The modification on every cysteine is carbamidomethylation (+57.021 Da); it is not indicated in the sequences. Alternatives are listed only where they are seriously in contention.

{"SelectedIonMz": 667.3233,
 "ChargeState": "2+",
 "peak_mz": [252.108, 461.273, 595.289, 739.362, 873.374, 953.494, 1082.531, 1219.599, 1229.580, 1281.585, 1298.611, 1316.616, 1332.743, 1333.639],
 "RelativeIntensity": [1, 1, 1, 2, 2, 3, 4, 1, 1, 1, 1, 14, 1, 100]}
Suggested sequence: NHEK(+86.04)YDNSLK, toss-up, 40%; or anything else, toss-up, 60%
Peak annotations:
461.273: y4
739.362: y6 +YD
953.494: y7 +K(+86.04)
1082.531: y8 +E
1219.599: y9 +H
252.108: b2 +NH
595.289: b4 +EK(+86.04)
873.374: b6 +YD
1333.639: parent

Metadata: The biological material was derived from Mus musculus. The digesting enzyme was trypsin. MS used: timsTOF Pro. Fragment m/z values are singly charged equivalents where a charge could be assigned, and as recorded otherwise.